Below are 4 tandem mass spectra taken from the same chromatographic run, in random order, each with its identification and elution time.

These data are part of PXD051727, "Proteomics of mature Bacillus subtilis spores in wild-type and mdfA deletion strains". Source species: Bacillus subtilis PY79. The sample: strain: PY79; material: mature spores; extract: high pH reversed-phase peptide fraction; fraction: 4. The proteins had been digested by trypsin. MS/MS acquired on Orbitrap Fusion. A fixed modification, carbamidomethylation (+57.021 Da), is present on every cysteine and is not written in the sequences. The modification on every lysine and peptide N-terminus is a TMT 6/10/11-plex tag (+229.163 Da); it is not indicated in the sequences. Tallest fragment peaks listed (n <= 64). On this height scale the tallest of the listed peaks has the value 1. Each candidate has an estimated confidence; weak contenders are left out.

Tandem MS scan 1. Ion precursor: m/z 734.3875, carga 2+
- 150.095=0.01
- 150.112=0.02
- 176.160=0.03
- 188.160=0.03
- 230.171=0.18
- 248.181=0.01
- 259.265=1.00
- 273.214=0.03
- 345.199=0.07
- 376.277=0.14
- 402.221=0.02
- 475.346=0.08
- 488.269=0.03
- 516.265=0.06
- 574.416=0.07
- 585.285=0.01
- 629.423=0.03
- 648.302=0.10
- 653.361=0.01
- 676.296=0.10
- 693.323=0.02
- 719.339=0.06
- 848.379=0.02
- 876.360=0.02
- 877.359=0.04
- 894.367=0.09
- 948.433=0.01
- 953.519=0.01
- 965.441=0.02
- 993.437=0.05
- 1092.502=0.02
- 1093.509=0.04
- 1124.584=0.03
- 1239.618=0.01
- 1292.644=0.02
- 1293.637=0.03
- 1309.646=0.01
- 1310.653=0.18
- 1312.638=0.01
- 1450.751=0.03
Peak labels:
* 376.28 = y1
* 475.35 = y2
* 574.42 = y3
* 345.20 = b1
* 402.22 = b2
* 516.27 = b3
* 676.30 = b4
* 894.37 = b5
* 993.44 = b6
* 1092.50 = b7
* 876.36 = b5-H2O
* 488.27 = a3
* 648.30 = a4
* 965.44 = a6
* 230.17 = cleaved tag
Candidates:
* DGNCW[+31.9898]VVK - 0.90
RT (min): 35.0

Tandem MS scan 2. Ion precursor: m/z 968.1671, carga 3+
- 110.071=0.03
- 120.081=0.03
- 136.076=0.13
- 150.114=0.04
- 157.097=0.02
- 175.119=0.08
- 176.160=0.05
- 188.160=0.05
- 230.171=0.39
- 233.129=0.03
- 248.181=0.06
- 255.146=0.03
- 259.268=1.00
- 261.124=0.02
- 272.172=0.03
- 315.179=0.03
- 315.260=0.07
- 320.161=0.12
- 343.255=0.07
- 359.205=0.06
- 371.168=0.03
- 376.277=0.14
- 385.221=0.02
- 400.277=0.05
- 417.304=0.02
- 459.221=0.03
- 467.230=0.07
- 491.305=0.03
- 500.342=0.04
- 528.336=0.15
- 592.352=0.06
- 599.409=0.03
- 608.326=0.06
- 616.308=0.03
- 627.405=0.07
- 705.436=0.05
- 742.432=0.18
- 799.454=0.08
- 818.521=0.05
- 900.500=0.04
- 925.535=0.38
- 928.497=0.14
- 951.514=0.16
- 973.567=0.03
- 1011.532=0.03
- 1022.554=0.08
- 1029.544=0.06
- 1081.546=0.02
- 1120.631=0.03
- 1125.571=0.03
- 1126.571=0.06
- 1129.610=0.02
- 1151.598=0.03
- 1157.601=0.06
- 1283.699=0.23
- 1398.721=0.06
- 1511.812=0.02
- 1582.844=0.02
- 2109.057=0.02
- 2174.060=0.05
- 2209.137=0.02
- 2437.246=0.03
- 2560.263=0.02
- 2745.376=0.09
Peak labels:
* 175.12 = y1
* 272.17 = y2
* 359.21 = y3
* 616.31 = y5
* 973.57 = y6
* 1120.63 = y7
* 1283.70 = y8
* 1398.72 = y9
* 1511.81 = y10
* 1582.84 = y11
* 2560.26 = y20
* 343.26 = b1
* 400.28 = b2
* 528.34 = b3
* 627.41 = b4
* 742.43 = b5
* 799.45 = b6
* 928.50 = b7
* 1029.54 = b8
* 1157.60 = b9
* 255.15 = y2-NH3
* 1011.53 = b8-H2O
* 315.26 = a1
* 500.34 = a3
* 599.41 = a4
* 900.50 = a7
* 1129.61 = a9
* 120.08 = imm(F)
* 136.08 = imm(Y)
* 230.17 = cleaved tag
Candidates:
* LGQVN[+0.9840]GETQYALDYFKQESPR - 0.99
RT (min): 82.3

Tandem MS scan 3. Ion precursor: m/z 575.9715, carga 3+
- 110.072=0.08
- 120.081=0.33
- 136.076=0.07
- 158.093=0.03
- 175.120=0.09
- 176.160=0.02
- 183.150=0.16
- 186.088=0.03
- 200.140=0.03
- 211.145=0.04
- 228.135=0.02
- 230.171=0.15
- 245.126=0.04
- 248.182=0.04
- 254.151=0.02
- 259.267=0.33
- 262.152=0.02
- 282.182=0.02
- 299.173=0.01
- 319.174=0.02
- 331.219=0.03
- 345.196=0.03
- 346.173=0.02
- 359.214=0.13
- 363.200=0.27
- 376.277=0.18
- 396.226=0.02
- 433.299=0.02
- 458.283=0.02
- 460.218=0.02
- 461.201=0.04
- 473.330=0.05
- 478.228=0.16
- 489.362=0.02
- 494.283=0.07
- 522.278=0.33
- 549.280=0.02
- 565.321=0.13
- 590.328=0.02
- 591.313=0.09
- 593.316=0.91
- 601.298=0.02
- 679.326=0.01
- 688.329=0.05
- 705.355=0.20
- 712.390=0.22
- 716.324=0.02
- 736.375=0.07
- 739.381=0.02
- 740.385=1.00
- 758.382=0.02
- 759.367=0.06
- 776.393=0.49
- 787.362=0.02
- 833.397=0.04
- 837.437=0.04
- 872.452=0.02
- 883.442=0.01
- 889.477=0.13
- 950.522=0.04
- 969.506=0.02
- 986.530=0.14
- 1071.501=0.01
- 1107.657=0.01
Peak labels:
* 175.12 = y1
* 262.15 = y2
* 363.20 = y3
* 478.23 = y4
* 591.31 = y5
* 705.36 = y6
* 776.39 = y7
* 889.48 = y8
* 986.53 = y9
* 359.21 = b1
* 522.28 = b2
* 593.32 = b3
* 740.39 = b4
* 837.44 = b5
* 950.52 = b6
* 158.09 = y1-NH3
* 245.13 = y2-NH3
* 346.17 = y3-NH3
* 460.22 = y4-H2O
* 461.20 = y4-NH3
* 688.33 = y6-NH3
* 758.38 = y7-H2O
* 759.37 = y7-NH3
* 872.45 = y8-NH3
* 969.51 = y9-NH3
* 331.22 = a1
* 494.28 = a2
* 565.32 = a3
* 712.39 = a4
* 183.15 = int. PI-CO
* 186.09 = int. AN
* 200.14 = int. NI-CO
* 211.15 = int. PI
* 228.14 = int. NI
* 282.18 = int. PIA
* 299.17 = int. IAN
* 396.23 = int. PIAN
* 120.08 = imm(F)
* 136.08 = imm(Y)
* 230.17 = cleaved tag
Candidates:
* EYAFPIANIN[+0.9840]TSR - 0.99
RT (min): 69.1

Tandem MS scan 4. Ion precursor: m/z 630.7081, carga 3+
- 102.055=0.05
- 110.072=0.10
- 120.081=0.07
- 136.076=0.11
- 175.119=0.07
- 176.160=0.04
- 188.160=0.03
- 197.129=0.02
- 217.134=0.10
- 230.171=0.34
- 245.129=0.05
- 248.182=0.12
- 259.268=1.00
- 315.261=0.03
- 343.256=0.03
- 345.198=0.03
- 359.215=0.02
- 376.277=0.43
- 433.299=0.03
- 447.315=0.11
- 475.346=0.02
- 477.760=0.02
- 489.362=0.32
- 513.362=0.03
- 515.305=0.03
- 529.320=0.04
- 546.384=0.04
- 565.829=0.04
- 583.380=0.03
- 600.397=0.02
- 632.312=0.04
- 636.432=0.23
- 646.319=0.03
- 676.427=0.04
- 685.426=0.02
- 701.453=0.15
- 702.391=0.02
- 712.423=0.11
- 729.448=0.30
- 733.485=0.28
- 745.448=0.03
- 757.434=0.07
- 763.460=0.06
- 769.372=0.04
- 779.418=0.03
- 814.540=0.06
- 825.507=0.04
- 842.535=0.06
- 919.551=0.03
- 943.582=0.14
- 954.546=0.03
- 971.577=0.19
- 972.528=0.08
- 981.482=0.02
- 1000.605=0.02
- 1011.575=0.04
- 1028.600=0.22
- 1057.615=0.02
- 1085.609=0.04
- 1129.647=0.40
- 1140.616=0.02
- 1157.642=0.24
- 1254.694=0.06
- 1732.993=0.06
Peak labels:
* 376.28 = y1
* 489.36 = y2
* 636.43 = y3
* 733.49 = y4
* 919.55 = y6
* 729.45 = b4
* 842.54 = b5
* 971.58 = b6
* 1028.60 = b7
* 1157.64 = b8
* 1254.69 = b9
* 583.38 = b3-NH3
* 712.42 = b4-NH3
* 825.51 = b5-NH3
* 954.55 = b6-NH3
* 1011.58 = b7-NH3
* 1140.62 = b8-NH3
* 701.45 = a4
* 814.54 = a5
* 943.58 = a6
* 1000.61 = a7
* 1129.65 = a8
* 217.13 = int. PF-CO
* 245.13 = int. PF
* 102.06 = imm(E)
* 120.08 = imm(F)
* 230.17 = cleaved tag
Candidates:
* RLTEIEGEPFLK - 0.99
RT (min): 64.4